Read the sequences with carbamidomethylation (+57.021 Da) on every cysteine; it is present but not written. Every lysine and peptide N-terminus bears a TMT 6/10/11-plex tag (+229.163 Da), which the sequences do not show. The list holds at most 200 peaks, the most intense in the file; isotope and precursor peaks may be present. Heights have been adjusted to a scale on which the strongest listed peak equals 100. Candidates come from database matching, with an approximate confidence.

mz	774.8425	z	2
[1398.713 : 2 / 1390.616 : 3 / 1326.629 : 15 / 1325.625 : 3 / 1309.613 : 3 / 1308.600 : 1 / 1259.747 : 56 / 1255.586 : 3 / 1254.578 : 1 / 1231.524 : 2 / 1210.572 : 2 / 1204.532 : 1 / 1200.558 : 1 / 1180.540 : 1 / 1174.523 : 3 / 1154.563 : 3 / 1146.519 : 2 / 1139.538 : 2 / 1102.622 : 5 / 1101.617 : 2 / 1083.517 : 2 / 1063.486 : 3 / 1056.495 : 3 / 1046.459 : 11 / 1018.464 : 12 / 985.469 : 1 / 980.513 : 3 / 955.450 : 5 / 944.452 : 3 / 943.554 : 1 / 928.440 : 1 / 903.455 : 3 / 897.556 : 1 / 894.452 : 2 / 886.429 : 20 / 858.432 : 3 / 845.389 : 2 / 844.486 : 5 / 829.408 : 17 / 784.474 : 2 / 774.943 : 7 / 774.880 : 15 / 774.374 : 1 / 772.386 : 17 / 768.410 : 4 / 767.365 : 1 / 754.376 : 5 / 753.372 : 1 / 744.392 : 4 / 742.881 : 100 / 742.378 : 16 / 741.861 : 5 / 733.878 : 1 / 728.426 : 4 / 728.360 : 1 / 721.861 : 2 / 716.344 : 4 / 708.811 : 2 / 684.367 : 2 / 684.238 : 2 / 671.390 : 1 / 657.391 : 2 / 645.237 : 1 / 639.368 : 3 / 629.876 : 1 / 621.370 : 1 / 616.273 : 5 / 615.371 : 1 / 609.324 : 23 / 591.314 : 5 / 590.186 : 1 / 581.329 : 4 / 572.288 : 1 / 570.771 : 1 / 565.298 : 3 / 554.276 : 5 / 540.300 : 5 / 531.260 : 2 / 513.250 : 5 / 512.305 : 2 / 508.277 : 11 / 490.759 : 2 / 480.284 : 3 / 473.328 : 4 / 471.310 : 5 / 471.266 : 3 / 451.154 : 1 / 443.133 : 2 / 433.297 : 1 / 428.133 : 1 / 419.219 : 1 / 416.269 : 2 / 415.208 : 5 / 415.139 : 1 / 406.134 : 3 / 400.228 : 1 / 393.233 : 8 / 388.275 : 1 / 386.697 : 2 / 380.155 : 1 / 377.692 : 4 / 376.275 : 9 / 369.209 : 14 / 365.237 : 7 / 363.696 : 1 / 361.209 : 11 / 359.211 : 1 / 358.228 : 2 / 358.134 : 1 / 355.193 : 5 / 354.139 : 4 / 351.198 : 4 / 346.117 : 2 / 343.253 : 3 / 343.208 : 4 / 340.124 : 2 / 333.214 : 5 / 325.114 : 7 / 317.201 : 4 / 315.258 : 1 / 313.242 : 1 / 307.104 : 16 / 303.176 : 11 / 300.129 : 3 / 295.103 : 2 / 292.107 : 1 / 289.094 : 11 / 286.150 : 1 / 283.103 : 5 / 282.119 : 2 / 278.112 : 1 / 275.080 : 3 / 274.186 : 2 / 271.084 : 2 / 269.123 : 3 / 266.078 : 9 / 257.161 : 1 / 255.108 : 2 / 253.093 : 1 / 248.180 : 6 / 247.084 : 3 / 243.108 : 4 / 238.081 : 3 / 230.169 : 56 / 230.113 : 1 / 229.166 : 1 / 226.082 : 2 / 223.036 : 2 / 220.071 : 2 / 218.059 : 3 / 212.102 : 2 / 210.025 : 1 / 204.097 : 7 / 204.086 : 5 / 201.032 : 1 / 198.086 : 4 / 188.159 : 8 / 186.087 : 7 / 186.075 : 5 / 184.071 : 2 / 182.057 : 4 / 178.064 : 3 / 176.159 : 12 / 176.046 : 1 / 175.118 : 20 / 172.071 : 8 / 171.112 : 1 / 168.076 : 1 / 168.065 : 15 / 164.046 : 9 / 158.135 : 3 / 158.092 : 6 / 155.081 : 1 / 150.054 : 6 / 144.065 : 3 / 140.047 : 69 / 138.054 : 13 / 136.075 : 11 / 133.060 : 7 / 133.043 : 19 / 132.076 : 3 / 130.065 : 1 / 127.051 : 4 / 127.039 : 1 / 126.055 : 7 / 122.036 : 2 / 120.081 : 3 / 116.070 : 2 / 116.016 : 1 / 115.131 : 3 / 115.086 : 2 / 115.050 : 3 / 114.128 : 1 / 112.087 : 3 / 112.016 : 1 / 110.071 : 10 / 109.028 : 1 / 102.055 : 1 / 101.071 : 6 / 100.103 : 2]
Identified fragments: imm. Q (101.071) | y1-H2O (115.050) | imm. F (120.081) | imm. C(cam) (133.043) | y1 (133.060) | imm. Y (136.075) | y2-H2O (186.087) | y2 (204.097) | intact tag (230.169) | y3-H2O (300.129) | a1 (333.214) | y4-NH3 (358.134) | b1 (361.209) | a2 (480.284) | b2 (508.277) | a3 (581.329) | b3-H2O (591.314) | b3 (609.324) | a4 (744.392) | b4-H2O (754.376) | b4 (772.386) | b5 (829.408) | a6 (858.432) | b6 (886.429) | a7 (1018.464) | b7 (1046.459) | a8 (1146.519) | b8 (1174.523)
Top hit: MFTYGGCQGNAN
Estimated confidence: 99%
Modifications: only the fixed ones
Molecular formula: C62[13C]4H98N17[15N]O21S2
Calculated mass: 1547.6700 Da
Precursor mass error: +0.3 ppm
Intensity explained: 25%
Backbone bonds with an ion: 10 of 11
Measured neutral mass: 1547.670 Da
Cleavage: one end was not made by the enzyme
Residues whose order the peaks leave open: G9-N10

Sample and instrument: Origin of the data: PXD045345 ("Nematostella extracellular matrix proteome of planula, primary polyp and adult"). Organism of origin: Nematostella vectensis. Conditions of this sample: material: decellularized mesoglea (extracellular matrix). Proteins were subjected to digestion with trypsin. MS/MS acquired on Q Exactive.